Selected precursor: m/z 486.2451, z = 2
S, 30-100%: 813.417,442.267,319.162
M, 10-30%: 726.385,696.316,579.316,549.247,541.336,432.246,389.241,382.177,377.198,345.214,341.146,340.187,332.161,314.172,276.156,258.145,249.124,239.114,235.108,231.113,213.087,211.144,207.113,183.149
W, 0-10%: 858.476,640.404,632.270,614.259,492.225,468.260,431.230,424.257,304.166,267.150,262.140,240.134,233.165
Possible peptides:
1) SASFFIGDK (99%)
PTMs: none; Calculated monoisotopic mass: 970.4760 Da; Precursor error: -0.4 ppm; Explained intensity: 22%; Bonds covered: 6 of 8; From protein: D-glycero-D-manno-heptose-1,7-bisphosphate 7-phosphatase (gmhB, Q8KAY7); Position in protein: 134-142; Species: Chlorobaculum tepidum; Neutral mass: 970.476 Da
Fragment assignments:
m/z 262.140: y2
m/z 319.162: y3
m/z 382.177: internal SFF
m/z 432.246: y4
m/z 579.316: y5
m/z 726.385: y6
m/z 813.417: y7

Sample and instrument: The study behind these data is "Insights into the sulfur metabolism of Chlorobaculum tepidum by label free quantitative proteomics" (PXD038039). Species of origin: Chlorobaculum tepidum TLS. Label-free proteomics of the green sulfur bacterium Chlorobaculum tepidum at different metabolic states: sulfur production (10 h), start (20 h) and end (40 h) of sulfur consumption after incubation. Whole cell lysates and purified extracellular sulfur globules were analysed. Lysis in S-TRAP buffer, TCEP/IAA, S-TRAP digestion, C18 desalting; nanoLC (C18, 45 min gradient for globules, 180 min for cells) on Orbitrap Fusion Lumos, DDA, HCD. Recorded for this sample: material: whole cell lysate; time: 20 hours post incubation. The digesting enzyme was trypsin. Fragmentation = HCD.